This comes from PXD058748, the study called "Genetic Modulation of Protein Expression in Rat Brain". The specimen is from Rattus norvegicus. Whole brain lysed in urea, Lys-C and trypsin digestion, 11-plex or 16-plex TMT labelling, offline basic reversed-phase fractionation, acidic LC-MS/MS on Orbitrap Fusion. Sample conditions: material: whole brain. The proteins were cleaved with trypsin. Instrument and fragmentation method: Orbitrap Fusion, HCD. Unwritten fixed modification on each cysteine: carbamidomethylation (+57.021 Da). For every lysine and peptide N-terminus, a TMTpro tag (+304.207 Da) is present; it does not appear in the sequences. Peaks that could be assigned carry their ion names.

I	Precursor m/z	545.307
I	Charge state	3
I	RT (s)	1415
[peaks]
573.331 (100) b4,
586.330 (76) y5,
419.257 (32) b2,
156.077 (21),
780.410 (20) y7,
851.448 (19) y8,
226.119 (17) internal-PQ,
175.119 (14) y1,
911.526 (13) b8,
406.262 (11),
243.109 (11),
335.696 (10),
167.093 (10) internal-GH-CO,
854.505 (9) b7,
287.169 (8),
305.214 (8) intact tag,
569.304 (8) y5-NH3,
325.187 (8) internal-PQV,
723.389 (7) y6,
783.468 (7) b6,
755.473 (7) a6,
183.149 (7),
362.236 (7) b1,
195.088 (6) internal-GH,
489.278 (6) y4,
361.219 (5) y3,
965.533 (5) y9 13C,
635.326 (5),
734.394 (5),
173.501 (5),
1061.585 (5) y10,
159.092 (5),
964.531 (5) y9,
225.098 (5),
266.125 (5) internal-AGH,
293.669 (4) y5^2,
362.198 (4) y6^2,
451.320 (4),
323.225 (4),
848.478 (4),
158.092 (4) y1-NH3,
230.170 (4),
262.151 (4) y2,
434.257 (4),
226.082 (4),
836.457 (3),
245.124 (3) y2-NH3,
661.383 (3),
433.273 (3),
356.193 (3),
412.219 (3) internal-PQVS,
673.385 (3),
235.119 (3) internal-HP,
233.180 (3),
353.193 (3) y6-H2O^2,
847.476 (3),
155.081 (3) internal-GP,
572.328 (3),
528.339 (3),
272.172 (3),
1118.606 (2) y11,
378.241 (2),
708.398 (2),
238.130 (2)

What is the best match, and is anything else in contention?
GGPGPLAGHPQVSR (almost certain, 99%)

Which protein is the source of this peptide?
Protein transport protein Sec31A (Sec31a, Q9Z2Q1), residues 812 to 825.

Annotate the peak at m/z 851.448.
The ion at m/z 851.448 is y8, corresponding to the last 8 residues (AGHPQVSR), charge 1+.

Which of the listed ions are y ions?
y1, y2, y3, y4, y5, y6, y7, y8, y9, y10 and y11.

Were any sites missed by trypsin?
Missed sites: 0.